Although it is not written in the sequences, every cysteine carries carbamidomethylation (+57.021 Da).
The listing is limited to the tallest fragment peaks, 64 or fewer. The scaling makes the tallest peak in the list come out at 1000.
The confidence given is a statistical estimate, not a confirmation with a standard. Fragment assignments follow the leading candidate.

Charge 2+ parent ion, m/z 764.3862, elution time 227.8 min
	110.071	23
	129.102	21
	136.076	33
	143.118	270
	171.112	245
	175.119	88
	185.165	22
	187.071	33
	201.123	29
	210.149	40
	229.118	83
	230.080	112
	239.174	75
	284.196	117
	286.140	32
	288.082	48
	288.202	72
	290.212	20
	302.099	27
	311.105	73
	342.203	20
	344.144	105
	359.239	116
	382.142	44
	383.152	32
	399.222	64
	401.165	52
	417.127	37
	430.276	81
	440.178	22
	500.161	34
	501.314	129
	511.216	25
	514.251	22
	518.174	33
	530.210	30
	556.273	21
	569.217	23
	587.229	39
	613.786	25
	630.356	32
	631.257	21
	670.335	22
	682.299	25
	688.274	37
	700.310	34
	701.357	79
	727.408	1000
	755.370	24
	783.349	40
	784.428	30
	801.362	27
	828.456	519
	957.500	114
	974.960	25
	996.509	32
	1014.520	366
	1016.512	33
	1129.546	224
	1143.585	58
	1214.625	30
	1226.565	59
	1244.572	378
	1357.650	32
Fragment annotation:
ion	m/z
y1 +R	175.119
y2 +L	288.202
y3 +A	359.239
y4 +A	430.276
y5 +A	501.314
y6 +E	630.356
y7 +P	727.408
y8 +T	828.456
y9 +E	957.500
y10 +G	1014.520
y11 +D	1129.546
y12 +D	1244.572
y13 +I	1357.650
b2 +GL	171.112
b3 +I	284.196
b4 +D	399.222
b5 +D	514.251
b7 +GE	700.310
b8 +T	801.362
y10-H2O	996.509
y11-H2O++	556.273
y12-H2O	1226.565
y12-H2O++	613.786
b7-H2O	682.299
b8-H2O	783.349
a2	143.118
internal GE	187.071
internal ID-CO	201.123
internal ID	229.118
internal DDG	288.082
internal DGE	302.099
internal LID	342.203
internal IDD	344.144
internal IDDG	401.165
internal DDGE	417.127
Best hit: GLIDDGETPEAAALR
ID confidence: very strong
PTMs: none | Molecular formula: C64H106N18O25 | Precursor mass error: +0.1 ppm | Intensity explained: 81% | Protein: ADP-sugar pyrophosphatase (NUDT5, Q9UKK9) | Neutral mass: 1526.758 Da

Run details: Origin (species): Homo sapiens. Experimental condition: extract: multidrug inhibitor bead kinase enrichment; method: 2 m monolithic silica-C18 column, Q Exactive. The technique used to fragment the peptides was HCD.